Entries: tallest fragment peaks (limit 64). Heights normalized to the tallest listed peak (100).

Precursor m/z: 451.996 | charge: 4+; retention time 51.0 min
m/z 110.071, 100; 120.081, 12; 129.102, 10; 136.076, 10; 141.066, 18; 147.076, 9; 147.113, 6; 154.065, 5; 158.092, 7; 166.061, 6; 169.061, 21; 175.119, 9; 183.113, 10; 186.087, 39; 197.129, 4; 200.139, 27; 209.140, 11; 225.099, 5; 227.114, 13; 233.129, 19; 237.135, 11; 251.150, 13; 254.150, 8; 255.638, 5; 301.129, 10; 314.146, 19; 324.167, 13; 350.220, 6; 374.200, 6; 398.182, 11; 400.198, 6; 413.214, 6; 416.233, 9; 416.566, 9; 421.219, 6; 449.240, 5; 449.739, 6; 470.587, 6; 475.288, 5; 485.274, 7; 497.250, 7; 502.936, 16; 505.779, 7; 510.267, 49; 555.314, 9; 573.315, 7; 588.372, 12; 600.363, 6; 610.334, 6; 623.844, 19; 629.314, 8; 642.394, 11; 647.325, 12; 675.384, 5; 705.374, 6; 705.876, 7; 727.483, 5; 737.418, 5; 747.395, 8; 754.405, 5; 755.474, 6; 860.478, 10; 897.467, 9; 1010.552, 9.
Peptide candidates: {"ANLPYHVIHIHPVSHA": 0.99}
Chemical formula: C84H125N25O20
Theoretical neutral mass: 1803.9533 Da
Residues whose order the peaks leave open: A1-N2, H9-I10, H15-A16
Peak assignments: 110.071 (imm(H)), 136.076 (imm(Y)), 158.092 (a2), 169.061 (b2-17), 186.087 (b2), 197.129 (internal-PV), 209.140 (internal-HV-28), 225.099 (internal-SH), 227.114 (y2), 237.135 (internal-HV), 251.150 (internal-IH), 255.638 (y5^2), 301.129 (internal-YH), 314.146 (y3), 324.167 (y6^2), 350.220 (internal-HVI), 398.182 (internal-PYH), 400.198 (internal-YHV), 413.214 (y4), 416.233 (y11^3), 416.566 (y11^3 isotope), 421.219 (internal-HPVS), 449.240 (y8^2), 449.739 (y8^2 isotope), 470.587 (y12^3), 497.250 (internal-PYHV), 502.936 (y13^3), 505.779 (y9^2), 510.267 (y5), 555.314 (y10^2), 610.334 (internal-PYHVI), 623.844 (y11^2), 629.314 (y6-18), 647.325 (y6), 705.374 (y12^2), 705.876 (y12^2 isotope), 747.395 (internal-PYHVIH), 897.467 (y8), 1010.552 (y9)

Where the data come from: Proteolysis: trypsin. Instrument = Orbitrap Exploris 480; fragmentation = HCD.